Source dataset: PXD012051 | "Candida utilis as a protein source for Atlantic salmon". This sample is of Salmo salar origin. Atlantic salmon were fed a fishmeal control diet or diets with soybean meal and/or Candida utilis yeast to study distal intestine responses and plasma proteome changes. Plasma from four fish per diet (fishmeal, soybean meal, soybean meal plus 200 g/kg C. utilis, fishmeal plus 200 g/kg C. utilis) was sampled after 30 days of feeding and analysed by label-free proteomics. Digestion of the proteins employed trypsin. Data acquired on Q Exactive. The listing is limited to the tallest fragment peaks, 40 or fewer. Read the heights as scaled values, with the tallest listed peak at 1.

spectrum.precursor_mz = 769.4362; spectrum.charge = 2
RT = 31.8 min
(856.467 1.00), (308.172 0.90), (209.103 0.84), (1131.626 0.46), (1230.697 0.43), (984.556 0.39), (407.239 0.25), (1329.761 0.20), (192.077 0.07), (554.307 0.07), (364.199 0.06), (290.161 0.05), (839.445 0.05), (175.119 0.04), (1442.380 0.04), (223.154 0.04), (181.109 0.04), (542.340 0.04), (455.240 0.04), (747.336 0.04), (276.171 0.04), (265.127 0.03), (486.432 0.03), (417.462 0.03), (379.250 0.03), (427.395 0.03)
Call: AHVVFKPSLQQQR - secure
Modified residues: none
Calculated mass: 1536.8525 Da
Mass error: +3.5 ppm
Intensity explained: 91%
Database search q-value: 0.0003
Source protein: Inter-alpha-trypsin inhibitor heavy chain H2 (LOC106609267, A0A1S3SG78)
Position in protein: 238-250
Species: Salmo salar
Residues the ladder does not order: A1-H2, P7-Q12
Fragment ions:
(856.467 1.00) y7, (308.172 0.90) b3, (209.103 0.84) b2, (1131.626 0.46) y9, (1230.697 0.43) y10, (984.556 0.39) y8, (407.239 0.25) b4, (1329.761 0.20) y11, (192.077 0.07) ?, (554.307 0.07) b5, (364.199 0.06) ?, (290.161 0.05) b3-H2O, (839.445 0.05) y7-NH3, (175.119 0.04) y1, (1442.380 0.04) ?, (223.154 0.04) ?, (181.109 0.04) a2, (542.340 0.04) ?, (455.240 0.04) ?, (747.336 0.04) ?, (276.171 0.04) internal FK, (265.127 0.03) ?, (486.432 0.03) ?, (417.462 0.03) ?, (379.250 0.03) ?, (427.395 0.03) ?